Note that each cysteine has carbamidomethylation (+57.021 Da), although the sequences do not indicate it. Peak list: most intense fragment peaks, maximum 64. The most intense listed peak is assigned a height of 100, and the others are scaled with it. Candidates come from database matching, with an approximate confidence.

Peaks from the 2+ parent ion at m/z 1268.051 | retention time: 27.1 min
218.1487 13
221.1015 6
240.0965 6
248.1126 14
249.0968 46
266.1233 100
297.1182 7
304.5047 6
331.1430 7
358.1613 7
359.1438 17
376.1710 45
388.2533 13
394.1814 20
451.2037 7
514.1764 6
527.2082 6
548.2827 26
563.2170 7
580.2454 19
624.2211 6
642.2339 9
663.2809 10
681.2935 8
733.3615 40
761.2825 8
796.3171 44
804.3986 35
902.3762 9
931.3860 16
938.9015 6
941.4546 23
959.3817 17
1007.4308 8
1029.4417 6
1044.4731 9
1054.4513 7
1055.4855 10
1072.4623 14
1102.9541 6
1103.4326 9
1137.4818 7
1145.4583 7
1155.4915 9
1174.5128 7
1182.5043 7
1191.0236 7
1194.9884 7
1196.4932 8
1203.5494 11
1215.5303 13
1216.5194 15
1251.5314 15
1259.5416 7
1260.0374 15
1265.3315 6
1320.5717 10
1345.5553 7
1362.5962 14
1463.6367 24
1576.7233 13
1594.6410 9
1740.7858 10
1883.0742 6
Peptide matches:
#1 HQQGETDYLTFCNHAGQCGIAK (0.99)
PTMs: only the fixed ones; Chemical formula: C106H159N33O36S2; Calculated mass: 2534.1067 Da; Share of listed intensity explained: 76%; Bond coverage: 19 of 21; Protein: Phage envelope protein-like protein (Fjoh_2625, A5FGM1); Protein's organism: Flavobacterium johnsoniae; Neutral mass: 2534.087 Da
Peak annotations: y2 +AK at 218.1487 | y4 +GI at 388.2533 | y5 +C at 548.2827 | y7 +GQ at 733.3615 | y8 +A at 804.3986 | y9 +H at 941.4546 | y10 +N at 1055.4855 | y11 +C at 1215.5303 | y12 +F at 1362.5962 | y13 +T at 1463.6367 | y14 +L at 1576.7233 | b2 +HQ at 266.1233 | b3 +Q at 394.1814 | b4 +G at 451.2037 | b5 +E at 580.2454 | b6 +T at 681.2935 | b7 +D at 796.3171 | b8 +Y at 959.3817 | b9 +L at 1072.4623 | b11 +TF at 1320.5717 | b13 +CN at 1594.6410 | b19++ at 1102.9541 | b21++ +IA at 1194.9884 | y12-NH3 at 1345.5553 | y21-NH3++ at 1191.0236 | b2-H2O at 248.1126 | b2-NH3 at 249.0968 | b3-H2O at 376.1710 | b5-NH3 at 563.2170 | b6-H2O at 663.2809 | b9-H2O at 1054.4513 | b10-H2O at 1155.4915 | a8 at 931.3860 | a9 at 1044.4731 | p-NH3++ at 1259.5416 | int. CGI at 331.1430 | p-NH3++ isotope at 1260.0374

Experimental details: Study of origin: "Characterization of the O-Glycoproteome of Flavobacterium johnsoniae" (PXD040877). Material from Flavobacterium johnsoniae UW101 was analysed. Experimental condition: strain: UW101; material: soluble fraction; extract: SDS-PAGE gel bands, trypsin digest. The enzyme used for digestion was trypsin. Acquisition was done on Orbitrap Fusion Lumos.